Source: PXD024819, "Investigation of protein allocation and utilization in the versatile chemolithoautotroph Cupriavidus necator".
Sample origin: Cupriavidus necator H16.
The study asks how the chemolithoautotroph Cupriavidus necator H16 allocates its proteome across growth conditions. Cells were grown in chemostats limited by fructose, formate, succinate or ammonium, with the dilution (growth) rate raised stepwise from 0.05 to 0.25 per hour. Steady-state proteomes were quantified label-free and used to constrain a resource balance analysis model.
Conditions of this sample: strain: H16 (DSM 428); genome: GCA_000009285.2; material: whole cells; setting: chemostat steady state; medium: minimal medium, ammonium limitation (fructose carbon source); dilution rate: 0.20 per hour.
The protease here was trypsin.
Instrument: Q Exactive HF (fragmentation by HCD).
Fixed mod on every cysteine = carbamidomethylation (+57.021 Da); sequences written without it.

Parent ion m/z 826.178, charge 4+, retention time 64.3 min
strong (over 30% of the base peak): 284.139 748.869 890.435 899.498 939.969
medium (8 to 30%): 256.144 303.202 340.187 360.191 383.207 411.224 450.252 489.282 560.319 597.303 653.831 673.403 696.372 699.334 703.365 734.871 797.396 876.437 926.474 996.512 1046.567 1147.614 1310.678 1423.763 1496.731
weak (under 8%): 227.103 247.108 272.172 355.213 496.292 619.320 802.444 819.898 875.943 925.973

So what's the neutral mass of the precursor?
Result 3300.683 Da; calc: (m/z − 1.00728) × 4.

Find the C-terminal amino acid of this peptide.
Lysine, i.e. K.

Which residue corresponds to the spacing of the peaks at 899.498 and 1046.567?
A difference of 147.069 is observed; it matches phenylalanine (F), residue mass 147.068.

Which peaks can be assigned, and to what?
y3 at 303.20, y4 at 489.28, y5 at 560.32, y6 at 673.40, y7 at 802.44, y8 at 899.50, y8 2+ at 450.25, y9 at 1046.57, y10 at 1147.61, y11 at 1310.68, y12 at 1423.76, b11 2+ at 619.32, b12 2+ at 699.33, b13 at 1496.73, b13 2+ at 748.87, b14 2+ at 797.40, b15 2+ at 890.44, b16 2+ at 939.97, b17 2+ at 996.51, int. PE at 227.10, int. PW-CO at 256.14, int. PW at 284.14, int. PEI at 340.19, int. VPW at 383.21, int. PEIA at 411.22, int. PWVI at 496.29, int. PEIAW at 597.30, int. PEIAWV at 696.37

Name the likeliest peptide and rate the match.
IAGQKPHIDYNCVPWVIYTFPEIAWVGK 99%

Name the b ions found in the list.
b11, b12, b13, b14, b15, b16 and b17.

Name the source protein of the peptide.
Dihydrolipoyl dehydrogenase (odhL, P52992), residues 343 to 370.

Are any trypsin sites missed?
It has none.

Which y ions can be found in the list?
y3, y4, y5, y6, y7, y8, y9, y10, y11 and y12.